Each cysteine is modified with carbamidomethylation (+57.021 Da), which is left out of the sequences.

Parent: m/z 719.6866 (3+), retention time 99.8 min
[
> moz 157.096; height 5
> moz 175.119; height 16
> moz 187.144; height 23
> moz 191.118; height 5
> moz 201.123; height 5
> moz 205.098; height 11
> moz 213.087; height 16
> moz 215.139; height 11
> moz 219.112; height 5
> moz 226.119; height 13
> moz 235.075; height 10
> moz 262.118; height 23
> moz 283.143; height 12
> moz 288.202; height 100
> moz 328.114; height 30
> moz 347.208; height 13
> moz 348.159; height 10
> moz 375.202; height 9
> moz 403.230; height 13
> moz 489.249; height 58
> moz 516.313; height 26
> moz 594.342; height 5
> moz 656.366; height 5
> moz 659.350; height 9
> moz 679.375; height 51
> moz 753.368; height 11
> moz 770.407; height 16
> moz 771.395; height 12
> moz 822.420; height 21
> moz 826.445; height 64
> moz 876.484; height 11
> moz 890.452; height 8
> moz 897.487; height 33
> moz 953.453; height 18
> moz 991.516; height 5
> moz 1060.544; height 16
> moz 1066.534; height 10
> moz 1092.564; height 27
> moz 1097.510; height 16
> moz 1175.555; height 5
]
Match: IKEN(+0.98)GLNPDDYAFYLDLR
Probability: 90%
Modifications: deamidation on N4
Monoisotopic mass: 2156.0426 Da
Intensity explained: 56%
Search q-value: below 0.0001
Organism: Streptococcus mutans
Measured neutral mass: 2156.038 Da
Fragment ions: 288.202 y2, 826.445 y6, 679.375 y5, 897.487 y7, 328.114 int. PDD, 516.313 y4, 175.119 y1, 1097.510 b10, 213.087 int. PD, 770.407 b7, 1060.544 y8, 403.230 y3, 753.368 b7-NH3, 219.112 int. AF, 656.366 b6, 191.118 int. AF-CO

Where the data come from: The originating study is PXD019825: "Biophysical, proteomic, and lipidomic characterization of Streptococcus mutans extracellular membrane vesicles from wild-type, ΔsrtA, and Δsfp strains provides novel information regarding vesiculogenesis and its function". Organism: Streptococcus mutans serotype C. The peptides come from proteins digested with trypsin. What were the spectra measured on? Q Exactive HF.